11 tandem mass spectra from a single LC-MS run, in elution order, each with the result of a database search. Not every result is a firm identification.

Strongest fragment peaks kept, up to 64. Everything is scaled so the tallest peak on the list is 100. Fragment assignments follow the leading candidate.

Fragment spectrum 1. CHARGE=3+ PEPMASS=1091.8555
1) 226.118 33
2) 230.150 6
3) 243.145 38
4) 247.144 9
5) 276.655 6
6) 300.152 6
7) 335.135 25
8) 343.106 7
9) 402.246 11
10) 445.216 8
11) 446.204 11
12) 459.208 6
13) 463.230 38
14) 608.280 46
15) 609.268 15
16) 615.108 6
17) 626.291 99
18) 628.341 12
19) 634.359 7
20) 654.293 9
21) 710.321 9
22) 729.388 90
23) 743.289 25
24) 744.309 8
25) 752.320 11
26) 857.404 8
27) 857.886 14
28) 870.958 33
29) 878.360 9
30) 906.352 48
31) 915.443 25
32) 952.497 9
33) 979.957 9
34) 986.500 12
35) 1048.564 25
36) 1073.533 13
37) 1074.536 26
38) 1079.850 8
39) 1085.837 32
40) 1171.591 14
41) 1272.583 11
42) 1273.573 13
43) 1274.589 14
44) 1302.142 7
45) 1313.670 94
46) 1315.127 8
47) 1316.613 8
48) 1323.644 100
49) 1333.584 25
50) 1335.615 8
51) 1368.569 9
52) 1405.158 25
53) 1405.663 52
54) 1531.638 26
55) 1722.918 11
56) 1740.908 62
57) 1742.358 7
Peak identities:
230.15 → int. TK
243.15 → int. NK
335.14 → b3
402.25 → y3
445.22 → b4-H2O
446.20 → b4-NH3
463.23 → b4
608.28 → b5-H2O
609.27 → b5-NH3
626.29 → b5
628.34 → y5
729.39 → y6
743.29 → int. PYC[Carbamidomethyl]NAH
870.96 → y16++
915.44 → y8
952.50 → y17++
979.96 → b16++
1313.67 → y12
1315.13 → y23-NH3++
1323.64 → y23++
1368.57 → b11
1405.16 → y24++
1405.66 → y24++ M+1
1531.64 → b12
1722.92 → y16-H2O
1740.91 → y16
Proposed peptide: GYNKYPYC[Carbamidomethyl]NAHYPTTKPTTVADTPENLR as its M+2 isotope (0.90)

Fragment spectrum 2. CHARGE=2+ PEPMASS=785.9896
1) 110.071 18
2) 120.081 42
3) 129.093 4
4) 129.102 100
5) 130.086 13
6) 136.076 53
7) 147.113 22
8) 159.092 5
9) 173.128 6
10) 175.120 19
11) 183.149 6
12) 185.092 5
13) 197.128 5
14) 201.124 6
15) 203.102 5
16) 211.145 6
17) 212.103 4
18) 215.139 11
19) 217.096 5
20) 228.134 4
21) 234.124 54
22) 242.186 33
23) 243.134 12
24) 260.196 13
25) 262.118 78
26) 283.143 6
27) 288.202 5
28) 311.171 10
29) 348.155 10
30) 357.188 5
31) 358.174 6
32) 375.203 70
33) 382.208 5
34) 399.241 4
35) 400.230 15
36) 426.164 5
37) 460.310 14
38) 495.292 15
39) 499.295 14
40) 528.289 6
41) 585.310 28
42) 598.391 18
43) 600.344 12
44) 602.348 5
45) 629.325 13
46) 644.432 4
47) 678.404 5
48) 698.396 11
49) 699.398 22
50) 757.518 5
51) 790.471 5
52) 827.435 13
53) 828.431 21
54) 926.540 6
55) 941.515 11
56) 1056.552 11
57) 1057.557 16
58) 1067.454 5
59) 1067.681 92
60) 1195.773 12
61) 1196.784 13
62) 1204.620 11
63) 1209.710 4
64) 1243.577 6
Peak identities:
120.08 → F immonium
129.10 → y1-H2O
130.09 → y1-NH3
147.11 → y1
173.13 → int. IS-CO
201.12 → int. IS
212.10 → int. PN
234.12 → a2
242.19 → y2-H2O
260.20 → y2
262.12 → b2
311.17 → int. PNV
357.19 → b3-H2O
358.17 → b3-NH3
375.20 → b3
460.31 → y4
495.29 → int. PNVIA
499.30 → b9++
598.39 → y11++
600.34 → b5
644.43 → y6
757.52 → y7
926.54 → b8
1067.68 → y10
1195.77 → y11
1196.78 → y11 M+1
Proposed peptide: NFLKPNVIAISLIK as its M+1 isotope (0.99)

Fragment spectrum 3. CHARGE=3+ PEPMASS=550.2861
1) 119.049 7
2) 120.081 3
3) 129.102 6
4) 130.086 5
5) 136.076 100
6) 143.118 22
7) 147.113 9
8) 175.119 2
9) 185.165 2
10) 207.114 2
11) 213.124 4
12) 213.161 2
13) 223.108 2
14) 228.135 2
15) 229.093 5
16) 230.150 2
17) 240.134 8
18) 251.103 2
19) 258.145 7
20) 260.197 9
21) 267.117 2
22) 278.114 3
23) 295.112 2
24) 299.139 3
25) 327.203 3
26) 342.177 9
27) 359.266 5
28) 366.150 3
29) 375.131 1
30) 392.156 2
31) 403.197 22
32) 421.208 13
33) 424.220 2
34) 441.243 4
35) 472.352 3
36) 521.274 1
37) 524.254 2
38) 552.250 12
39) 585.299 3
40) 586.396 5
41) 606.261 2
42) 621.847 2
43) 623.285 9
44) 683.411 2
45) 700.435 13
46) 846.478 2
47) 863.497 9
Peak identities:
129.10 → y1-H2O
130.09 → y1-NH3
136.08 → Y immonium
143.12 → a1
147.11 → y1
185.17 → int. LV-CO
213.16 → int. LV
223.11 → int. SY-CO
228.14 → int. NL
229.09 → int. NN
230.15 → a2
240.13 → b2-H2O
251.10 → int. SY
258.15 → b2
260.20 → y2
267.12 → int. YM-CO
278.11 → int. YN
295.11 → int. YM
327.20 → int. NLV
342.18 → int. NNL
359.27 → y3
366.15 → int. YMA
392.16 → int. YNN
403.20 → b3-H2O
421.21 → b3
441.24 → int. NNLV
472.35 → y4
524.25 → a4
552.25 → b4
586.40 → y5
623.29 → b5
683.41 → y6-NH3
700.44 → y6
846.48 → y7-NH3
863.50 → y7
Proposed peptide: [Carbamidomethyl]-LSYMAYYNNLVLK (0.75); else another sequence or form (0.25)

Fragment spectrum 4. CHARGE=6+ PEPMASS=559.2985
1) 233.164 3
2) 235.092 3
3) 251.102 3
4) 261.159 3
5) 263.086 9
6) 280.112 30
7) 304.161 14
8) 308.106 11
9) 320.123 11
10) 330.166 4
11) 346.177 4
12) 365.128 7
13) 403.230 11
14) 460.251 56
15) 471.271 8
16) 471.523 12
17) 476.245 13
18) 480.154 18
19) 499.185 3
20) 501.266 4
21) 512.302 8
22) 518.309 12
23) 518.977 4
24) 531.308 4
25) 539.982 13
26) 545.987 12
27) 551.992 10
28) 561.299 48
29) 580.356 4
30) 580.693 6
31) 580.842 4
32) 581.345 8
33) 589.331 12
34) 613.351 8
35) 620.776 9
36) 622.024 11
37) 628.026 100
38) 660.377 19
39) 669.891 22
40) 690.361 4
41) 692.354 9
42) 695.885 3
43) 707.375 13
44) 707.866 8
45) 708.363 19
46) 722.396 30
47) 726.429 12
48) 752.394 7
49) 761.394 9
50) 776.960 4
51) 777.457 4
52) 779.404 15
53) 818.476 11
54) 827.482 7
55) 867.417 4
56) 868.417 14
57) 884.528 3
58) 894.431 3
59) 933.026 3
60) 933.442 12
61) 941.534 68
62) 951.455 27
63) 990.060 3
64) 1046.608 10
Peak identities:
280.11 → int. C[Carbamidomethyl]F-CO
304.16 → y2
308.11 → int. C[Carbamidomethyl]F
320.12 → int. FGD
330.17 → int. TID
346.18 → y6-NH3++
365.13 → int. C[Carbamidomethyl]FG
403.23 → y3
460.25 → y4
480.15 → int. C[Carbamidomethyl]FGD
518.31 → b13+++
551.99 → b14+++
561.30 → y5
620.78 → y11-H2O++
628.03 → b16+++
660.38 → b17+++
669.89 → b11++
690.36 → y6-H2O
708.36 → y6
722.40 → b6
726.43 → b12++
761.39 → y7-H2O
776.96 → b13++
777.46 → b13++ M+1
779.40 → y7
818.48 → b14-H2O++
827.48 → b14++
894.43 → y8
933.03 → b16-NH3++
933.44 → y9-H2O
941.53 → b16++
951.46 → y9
990.06 → b17++
1046.61 → b18++
Proposed peptide: RHISLDIPRLHLTTIDPIC[Carbamidomethyl]FGDAFTGVER as its M+1 isotope (0.99)

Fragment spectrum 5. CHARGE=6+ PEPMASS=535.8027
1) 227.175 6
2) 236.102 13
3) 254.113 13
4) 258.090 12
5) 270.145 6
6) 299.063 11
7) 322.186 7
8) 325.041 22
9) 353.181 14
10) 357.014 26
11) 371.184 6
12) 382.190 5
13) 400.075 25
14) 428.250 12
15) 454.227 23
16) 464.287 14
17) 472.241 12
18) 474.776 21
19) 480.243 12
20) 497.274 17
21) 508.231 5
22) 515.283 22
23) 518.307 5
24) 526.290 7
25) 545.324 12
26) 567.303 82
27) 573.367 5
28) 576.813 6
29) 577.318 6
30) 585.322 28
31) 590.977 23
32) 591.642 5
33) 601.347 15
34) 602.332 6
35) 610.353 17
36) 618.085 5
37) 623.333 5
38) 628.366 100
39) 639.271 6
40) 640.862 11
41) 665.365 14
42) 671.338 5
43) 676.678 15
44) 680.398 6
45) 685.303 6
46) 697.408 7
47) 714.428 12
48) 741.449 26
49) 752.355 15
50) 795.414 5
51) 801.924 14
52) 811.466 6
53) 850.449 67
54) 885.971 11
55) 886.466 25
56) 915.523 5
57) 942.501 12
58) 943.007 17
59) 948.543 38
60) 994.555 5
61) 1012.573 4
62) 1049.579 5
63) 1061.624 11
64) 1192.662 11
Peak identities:
227.18 → int. IL
258.09 → int. PC[Carbamidomethyl]
382.19 → int. LHM
428.25 → b4
464.29 → y4
472.24 → int. PSSVT
474.78 → y8++
497.27 → b5-H2O
508.23 → int. PC[Carbamidomethyl]LH
515.28 → b5
567.30 → y14+++
585.32 → int. PSSVTL
590.98 → y15+++
601.35 → y5
610.35 → b6-H2O
628.37 → b6
639.27 → int. PC[Carbamidomethyl]LHM
665.37 → y11++
697.41 → y6-NH3
714.43 → y6
741.45 → b7
752.36 → int. PC[Carbamidomethyl]LHML
801.92 → y13++
850.45 → y14++
885.97 → y15++
886.47 → y15++ M+1
942.50 → y16++
943.01 → y16++ M+1
948.54 → y8
994.56 → b10-H2O
1012.57 → b10
1049.58 → y18++
1061.62 → y9
1192.66 → y10
Proposed peptide: KGELSILPSSVTLLAPC[Carbamidomethyl]LHMLPHLHFGLK as its M+1 isotope (0.99)

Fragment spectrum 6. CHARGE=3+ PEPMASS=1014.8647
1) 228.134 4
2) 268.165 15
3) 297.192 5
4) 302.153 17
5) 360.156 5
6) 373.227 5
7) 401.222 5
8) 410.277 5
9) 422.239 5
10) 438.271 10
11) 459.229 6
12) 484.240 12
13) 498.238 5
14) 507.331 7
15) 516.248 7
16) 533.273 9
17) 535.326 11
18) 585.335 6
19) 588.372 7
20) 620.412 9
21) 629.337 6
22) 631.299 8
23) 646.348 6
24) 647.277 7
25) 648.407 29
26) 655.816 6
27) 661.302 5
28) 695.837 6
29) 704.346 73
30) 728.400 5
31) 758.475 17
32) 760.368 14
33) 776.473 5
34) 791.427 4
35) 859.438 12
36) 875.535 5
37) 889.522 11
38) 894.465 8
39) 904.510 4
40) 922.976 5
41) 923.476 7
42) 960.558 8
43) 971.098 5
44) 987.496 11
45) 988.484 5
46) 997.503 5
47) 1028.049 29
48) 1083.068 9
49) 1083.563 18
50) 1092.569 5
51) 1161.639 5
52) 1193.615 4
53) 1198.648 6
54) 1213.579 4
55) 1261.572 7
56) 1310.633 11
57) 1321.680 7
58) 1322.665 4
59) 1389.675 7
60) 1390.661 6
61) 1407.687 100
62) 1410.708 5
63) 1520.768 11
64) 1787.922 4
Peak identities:
268.17 → int. PLG
302.15 → b3
360.16 → int. DML
373.23 → a4
401.22 → b4
422.24 → int. PLGPG
459.23 → int. LVDM
498.24 → b5-H2O
516.25 → b5
535.33 → int. PLGPGL
655.82 → y11++
695.84 → y12-NH3++
704.35 → y12++
760.37 → b7
859.44 → b8
894.47 → y16++
922.98 → y17++
923.48 → y17++ M+1
988.48 → b9
997.50 → y8
1028.05 → y19++
1083.56 → y20-H2O++
1092.57 → y20++
1198.65 → y22++
1213.58 → y10
1310.63 → y11
1321.68 → y24++
1389.68 → y12-H2O
1390.66 → y12-NH3
1407.69 → y12
1520.77 → y13
1787.92 → y16
Proposed peptide: MGLVDMLVQ[Deamidated]PLGPGLLPPSENTHQQLEK (0.85); else MGLVDMLVQPLGPGLLPPSENTHQQLEK as its M+1 isotope (0.15)
The extra dalton could be deamidation or an isotope peak.

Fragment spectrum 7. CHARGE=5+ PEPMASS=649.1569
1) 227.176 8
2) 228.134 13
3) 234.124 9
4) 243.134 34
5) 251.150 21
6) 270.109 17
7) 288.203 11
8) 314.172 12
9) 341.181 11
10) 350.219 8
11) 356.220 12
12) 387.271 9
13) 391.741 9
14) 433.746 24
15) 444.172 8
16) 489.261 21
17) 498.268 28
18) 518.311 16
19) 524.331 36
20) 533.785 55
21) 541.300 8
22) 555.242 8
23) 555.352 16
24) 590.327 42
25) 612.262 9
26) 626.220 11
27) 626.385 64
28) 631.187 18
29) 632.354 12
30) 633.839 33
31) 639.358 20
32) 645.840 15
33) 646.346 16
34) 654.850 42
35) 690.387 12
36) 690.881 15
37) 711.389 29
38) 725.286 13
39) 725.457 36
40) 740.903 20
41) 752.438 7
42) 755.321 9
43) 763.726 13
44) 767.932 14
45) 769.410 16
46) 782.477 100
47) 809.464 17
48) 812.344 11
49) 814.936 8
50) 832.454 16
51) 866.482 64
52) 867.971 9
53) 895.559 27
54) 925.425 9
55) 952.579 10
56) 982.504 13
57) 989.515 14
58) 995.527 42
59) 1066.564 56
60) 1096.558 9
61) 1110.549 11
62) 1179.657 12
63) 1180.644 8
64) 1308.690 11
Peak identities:
227.18 → int. LL
228.13 → int. AVG
243.13 → int. EL
270.11 → int. GPD
288.20 → y2
314.17 → int. VDV
350.22 → int. HVI
356.22 → int. ELL
387.27 → y3
391.74 → b8++
433.75 → y8++
444.17 → int. NEAE
489.26 → y9-H2O++
498.27 → y9++
524.33 → y4
533.79 → y10++
555.24 → int. PDVNE
555.35 → b5
590.33 → y11++
626.39 → b6
639.36 → y5
645.84 → y12-H2O++
646.35 → y12-H2O++ M+1
654.85 → y12++
711.39 → y13++
725.46 → b7
752.44 → y6
763.73 → y21+++
767.93 → y14++
782.48 → b8
809.46 → y7
832.45 → y15++
866.48 → y8
867.97 → y16++
895.56 → b9
952.58 → b10
989.52 → y18++
995.53 → y9
1066.56 → y10
1096.56 → y20++
1179.66 → y11
1308.69 → y12
Proposed peptide: KVDVIAVGIGPDVNEAELLEIAEGGLDHVIR as its M+1 isotope (0.99)

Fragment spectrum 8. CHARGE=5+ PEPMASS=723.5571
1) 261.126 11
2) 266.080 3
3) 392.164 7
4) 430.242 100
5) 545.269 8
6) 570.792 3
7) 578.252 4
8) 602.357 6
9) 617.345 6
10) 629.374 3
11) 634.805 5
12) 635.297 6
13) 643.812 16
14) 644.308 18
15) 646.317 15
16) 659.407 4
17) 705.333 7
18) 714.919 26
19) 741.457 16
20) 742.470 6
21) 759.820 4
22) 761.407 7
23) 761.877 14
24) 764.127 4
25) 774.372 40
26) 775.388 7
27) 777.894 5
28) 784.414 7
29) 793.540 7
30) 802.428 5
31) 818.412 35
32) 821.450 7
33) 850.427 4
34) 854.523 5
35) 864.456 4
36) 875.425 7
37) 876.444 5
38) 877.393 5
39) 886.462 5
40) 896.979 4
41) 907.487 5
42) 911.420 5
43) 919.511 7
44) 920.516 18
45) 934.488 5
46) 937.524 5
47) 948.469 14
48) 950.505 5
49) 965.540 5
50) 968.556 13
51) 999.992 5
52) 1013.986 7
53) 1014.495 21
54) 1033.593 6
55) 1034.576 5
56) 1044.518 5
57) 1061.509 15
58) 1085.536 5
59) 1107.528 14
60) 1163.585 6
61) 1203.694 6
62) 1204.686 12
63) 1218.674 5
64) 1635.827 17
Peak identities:
261.13 → int. PY
392.16 → int. PYM
430.24 → y4
545.27 → y5
634.81 → y12-H2O++
635.30 → y12-NH3++
643.81 → y12++
644.31 → y12++ M+1
646.32 → y6
705.33 → b6
761.88 → b13++
774.37 → y8
818.41 → b14++
875.43 → y9
948.47 → b16++
1013.99 → b17++
1014.50 → b17++ M+1
1061.51 → y10
1163.59 → b19++
1635.83 → b14
Proposed peptide: SVFEELFPGHHELIPYMWLPQWTGATDPSAR as its M+2 isotope (0.90)

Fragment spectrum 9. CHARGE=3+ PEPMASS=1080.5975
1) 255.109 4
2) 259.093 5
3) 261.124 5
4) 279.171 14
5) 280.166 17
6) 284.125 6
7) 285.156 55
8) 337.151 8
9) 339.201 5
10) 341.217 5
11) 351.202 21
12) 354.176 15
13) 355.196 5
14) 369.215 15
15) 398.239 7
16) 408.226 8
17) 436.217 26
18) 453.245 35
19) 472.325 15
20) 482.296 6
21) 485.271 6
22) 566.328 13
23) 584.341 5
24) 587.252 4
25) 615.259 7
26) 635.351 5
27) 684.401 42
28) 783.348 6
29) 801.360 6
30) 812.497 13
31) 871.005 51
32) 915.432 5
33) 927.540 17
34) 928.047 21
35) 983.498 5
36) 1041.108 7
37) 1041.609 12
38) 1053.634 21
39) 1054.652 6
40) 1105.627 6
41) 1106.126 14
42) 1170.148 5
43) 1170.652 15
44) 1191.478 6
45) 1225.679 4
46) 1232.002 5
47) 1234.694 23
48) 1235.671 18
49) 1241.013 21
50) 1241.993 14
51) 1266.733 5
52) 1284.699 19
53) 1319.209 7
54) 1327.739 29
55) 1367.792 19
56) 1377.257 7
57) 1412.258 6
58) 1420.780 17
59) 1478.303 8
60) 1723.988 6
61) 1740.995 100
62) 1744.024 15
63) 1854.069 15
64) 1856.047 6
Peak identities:
259.09 → int. EE
261.12 → int. PY
285.16 → b3
341.22 → int. QVL
398.24 → b4
472.33 → y4
485.27 → b5
566.33 → b6-H2O
584.34 → b6
684.40 → y6
812.50 → y7
871.01 → y15++
927.54 → y16++
928.05 → y16++ M+1
1041.11 → y18++
1041.61 → y18++ M+1
1053.63 → y9
1105.63 → y19++
1106.13 → y19++ M+1
1170.15 → y20++
1170.65 → y20++ M+1
1225.68 → y21-H2O++
1266.73 → y11
1319.21 → y23-NH3++
1327.74 → y23++
1367.79 → y12
1377.26 → y24++
1412.26 → y25-NH3++
1420.78 → y25++
1723.99 → y15-NH3
1741.00 → y15
1854.07 → y16
Proposed peptide: GQVLSVSVEEENIIPYITNVLQKPDLALR as its M+2 isotope (0.99)

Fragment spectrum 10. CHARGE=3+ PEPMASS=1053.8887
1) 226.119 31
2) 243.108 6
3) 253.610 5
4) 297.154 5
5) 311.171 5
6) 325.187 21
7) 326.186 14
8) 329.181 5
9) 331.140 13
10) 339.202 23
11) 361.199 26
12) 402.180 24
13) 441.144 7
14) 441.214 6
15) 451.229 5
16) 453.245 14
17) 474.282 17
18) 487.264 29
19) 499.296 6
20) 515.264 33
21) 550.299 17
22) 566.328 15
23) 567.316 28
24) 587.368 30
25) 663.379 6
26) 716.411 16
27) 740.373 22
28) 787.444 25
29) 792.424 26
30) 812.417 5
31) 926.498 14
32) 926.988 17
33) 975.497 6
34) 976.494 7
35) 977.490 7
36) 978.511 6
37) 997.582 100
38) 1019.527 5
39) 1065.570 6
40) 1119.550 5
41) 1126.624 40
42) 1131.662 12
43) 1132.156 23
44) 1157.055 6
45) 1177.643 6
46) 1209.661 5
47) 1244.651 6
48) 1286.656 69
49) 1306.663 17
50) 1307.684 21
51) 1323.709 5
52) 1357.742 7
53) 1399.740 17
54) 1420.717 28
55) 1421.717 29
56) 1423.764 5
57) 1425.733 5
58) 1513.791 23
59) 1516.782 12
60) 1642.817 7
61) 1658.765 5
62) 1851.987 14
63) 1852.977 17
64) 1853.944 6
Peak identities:
226.12 → int. PQ
243.11 → int. QN
311.17 → b4-H2O
325.19 → int. PQV
329.18 → b4
331.14 → int. SGW
339.20 → int. PLQ
361.20 → y2
451.23 → int. PQPQ
453.25 → int. QPQV
474.28 → y3
487.26 → a5
499.30 → y8++
515.26 → b5
550.30 → int. PQPQV
566.33 → int. PLQNL
567.32 → int. PQVLE
587.37 → y4
716.41 → y5
740.37 → b7
787.44 → y6
812.42 → y13-H2O++
926.50 → y15++
997.58 → y8
1126.62 → y9
1177.64 → b11
1209.66 → y20++
1286.66 → y10
1306.66 → b12
1399.74 → y11
1513.79 → y12
1851.99 → y15
1852.98 → y15 M+1
Proposed peptide: ALSGWPQPQVLEPLQNLC[Carbamidomethyl]EPLAELLWR as its M+2 isotope (0.95)

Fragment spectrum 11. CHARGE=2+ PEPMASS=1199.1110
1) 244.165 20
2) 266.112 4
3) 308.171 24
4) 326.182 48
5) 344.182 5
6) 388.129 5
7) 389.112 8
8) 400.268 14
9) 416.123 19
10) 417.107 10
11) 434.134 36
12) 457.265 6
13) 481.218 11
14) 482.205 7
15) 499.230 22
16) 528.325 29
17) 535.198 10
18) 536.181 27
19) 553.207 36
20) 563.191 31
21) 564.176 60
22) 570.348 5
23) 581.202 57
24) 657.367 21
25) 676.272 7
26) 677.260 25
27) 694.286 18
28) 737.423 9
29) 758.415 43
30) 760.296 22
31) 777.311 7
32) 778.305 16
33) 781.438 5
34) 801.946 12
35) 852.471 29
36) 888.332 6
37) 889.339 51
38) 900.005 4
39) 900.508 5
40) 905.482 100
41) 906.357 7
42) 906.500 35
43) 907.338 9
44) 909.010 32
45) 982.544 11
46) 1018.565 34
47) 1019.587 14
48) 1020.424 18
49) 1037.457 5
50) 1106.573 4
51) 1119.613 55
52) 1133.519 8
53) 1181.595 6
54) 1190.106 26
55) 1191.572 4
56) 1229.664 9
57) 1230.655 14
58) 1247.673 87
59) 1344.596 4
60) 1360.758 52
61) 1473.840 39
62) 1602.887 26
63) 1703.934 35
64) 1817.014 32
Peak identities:
244.17 → y2
266.11 → b3-NH3
344.18 → int. LTE
400.27 → y3
416.12 → b4-H2O
417.11 → b4-NH3
434.13 → b4
457.27 → int. LTEL
528.33 → y4
553.21 → a5
563.19 → b5-H2O
564.18 → b5-NH3
581.20 → b5
657.37 → y5
676.27 → b6-H2O
677.26 → b6-NH3
694.29 → b6
737.42 → y12++
758.42 → y6
778.31 → b7-NH3
801.95 → y13++
852.47 → y14++
900.01 → y15-H2O++
900.51 → y15-H2O++ M+1
905.48 → y7
909.01 → y15++
982.54 → y16++
1018.57 → y8
1020.42 → b9-NH3
1037.46 → b9
1106.57 → y18++
1119.61 → y9
1133.52 → b10-NH3
1190.11 → p-H2O++
1229.66 → y10-H2O
1230.66 → y10-NH3
1247.67 → y10
1360.76 → y11
1473.84 → y12
1602.89 → y13
1703.93 → y14
1817.01 → y15
Proposed peptide: QGPC[Trioxidation]FLTELIQTIFTEQRPK (0.90)

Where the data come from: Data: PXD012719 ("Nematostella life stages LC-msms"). The sample was sourced from Nematostella vectensis. Digestion was done with trypsin. The fragmentation method was HCD, and the measurements were made on Q Exactive.